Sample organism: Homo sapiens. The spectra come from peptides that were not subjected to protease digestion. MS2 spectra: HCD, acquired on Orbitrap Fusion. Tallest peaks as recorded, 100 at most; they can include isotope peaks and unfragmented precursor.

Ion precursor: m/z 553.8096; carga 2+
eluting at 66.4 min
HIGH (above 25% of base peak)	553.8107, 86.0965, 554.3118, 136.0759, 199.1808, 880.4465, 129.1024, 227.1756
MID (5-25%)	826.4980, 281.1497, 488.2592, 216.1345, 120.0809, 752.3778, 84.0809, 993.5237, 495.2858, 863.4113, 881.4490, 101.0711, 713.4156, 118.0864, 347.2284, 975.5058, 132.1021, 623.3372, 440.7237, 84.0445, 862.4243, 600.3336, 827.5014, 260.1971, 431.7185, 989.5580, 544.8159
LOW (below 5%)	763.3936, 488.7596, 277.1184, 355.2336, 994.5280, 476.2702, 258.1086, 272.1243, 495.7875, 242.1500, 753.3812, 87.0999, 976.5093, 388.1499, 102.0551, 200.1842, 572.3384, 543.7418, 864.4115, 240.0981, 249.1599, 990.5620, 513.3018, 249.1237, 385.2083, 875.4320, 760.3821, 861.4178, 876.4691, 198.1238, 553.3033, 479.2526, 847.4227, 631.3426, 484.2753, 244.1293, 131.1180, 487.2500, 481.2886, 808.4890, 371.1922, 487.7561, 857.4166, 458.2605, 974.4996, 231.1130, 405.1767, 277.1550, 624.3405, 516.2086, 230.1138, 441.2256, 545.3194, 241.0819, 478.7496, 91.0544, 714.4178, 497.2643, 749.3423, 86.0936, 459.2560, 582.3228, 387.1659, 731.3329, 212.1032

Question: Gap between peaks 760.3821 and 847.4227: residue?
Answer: The spacing of 87.0406 matches serine (S), whose residue mass is 87.0320.

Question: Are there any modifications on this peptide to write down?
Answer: No, none to report.

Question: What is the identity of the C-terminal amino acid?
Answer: That is leucine or isoleucine (L/I).

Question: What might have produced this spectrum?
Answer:
1) ILQEFESKL [99%]

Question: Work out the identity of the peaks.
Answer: 553.8107: p++, 86.0965: L/I immonium, 554.3118: p++ isotope, 199.1808: a2, 880.4465: y7, 227.1756: b2, 488.2592: b8++, 216.1345: internal-SK, 120.0809: F immonium, 752.3778: y6, 84.0809: K-NH3 immonium, 993.5237: y8, 863.4113: y7-NH3, 881.4490: y7 isotope, 101.0711: Q immonium, 347.2284: y3, 975.5058: b8, 132.1021: y1, 623.3372: y5, 440.7237: y7++, 84.0445: E-H2O immonium, 862.4243: y7-H2O, 260.1971: y2, 431.7185: y7-H2O++, 488.7596: b8++ isotope, 277.1184: internal-EF, 355.2336: b3, 994.5280: y8 isotope, 476.2702: y4, 258.1086: internal-QE, 242.1500: internal-LQ, 753.3812: y6 isotope, 87.0999: L/I immonium isotope, 976.5093: b8 isotope, 102.0551: E immonium, 200.1842: a2 isotope, 864.4115: y7-NH3 isotope, 240.0981: internal-QE-H2O, 249.1237: internal-EF-CO, 760.3821: b6, 198.1238: internal-SK-H2O, 479.2526: b8-H2O++, 847.4227: b7, 631.3426: b5, 484.2753: b4, 371.1922: internal-LQE, 458.2605: y4-H2O, 405.1767: internal-QEF, 624.3405: y5 isotope, 230.1138: internal-QE-CO, 441.2256: y7++ isotope, 497.2643: y8++, 387.1659: internal-QEF-H2O